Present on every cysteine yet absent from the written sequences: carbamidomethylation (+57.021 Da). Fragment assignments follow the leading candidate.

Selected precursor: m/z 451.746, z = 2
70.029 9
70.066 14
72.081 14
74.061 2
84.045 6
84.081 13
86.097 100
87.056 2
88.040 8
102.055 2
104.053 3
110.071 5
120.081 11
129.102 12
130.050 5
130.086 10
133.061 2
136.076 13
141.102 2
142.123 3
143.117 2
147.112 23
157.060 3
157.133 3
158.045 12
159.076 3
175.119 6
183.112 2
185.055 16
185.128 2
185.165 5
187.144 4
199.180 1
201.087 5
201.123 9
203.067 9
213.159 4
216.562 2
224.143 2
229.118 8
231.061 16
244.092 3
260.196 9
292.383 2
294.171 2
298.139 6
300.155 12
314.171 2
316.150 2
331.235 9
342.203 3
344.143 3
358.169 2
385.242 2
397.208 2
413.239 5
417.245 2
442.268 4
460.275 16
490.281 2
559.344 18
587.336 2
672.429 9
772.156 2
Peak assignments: 147.112 y1; 331.235 y3; 460.275 y4; 559.344 y5; 229.118 b2; 344.143 b3; 129.102 y1-H2O; 130.086 y1-NH3; 442.268 y4-H2O; 102.055 a1; 201.123 a2; 316.150 a3; 157.133 internal-IA-CO; 185.128 internal-IA; 314.171 internal-VDV; 342.203 internal-VEI; 413.239 internal-VEIA; 72.081 imm(V); 84.045 imm(E-H2O); 84.081 imm(K-NH3); 86.097 imm(L/I); 88.040 imm(D)
Putative peptide: EVDVEIAK - fairly confident
Bonds covered: 5 of 7
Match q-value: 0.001
Measured neutral mass: 901.477 Da
Specificity: one end was not made by the enzyme
Order not shown by the fragments: E1-V2, I6-A7

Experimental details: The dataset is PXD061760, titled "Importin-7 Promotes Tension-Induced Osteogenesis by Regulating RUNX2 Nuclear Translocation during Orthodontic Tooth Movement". The biological source of the sample is Rattus norvegicus. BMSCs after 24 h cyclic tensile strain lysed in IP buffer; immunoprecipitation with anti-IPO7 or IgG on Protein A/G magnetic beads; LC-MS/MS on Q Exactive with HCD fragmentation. Sample details: material: bone marrow mesenchymal stem cells (lysate); pull-down: IgG control; extract: immunoprecipitate. The protease used was trypsin. Source instrument: Q Exactive. Fragment m/z values are singly charged equivalents where a charge could be assigned, and as recorded otherwise.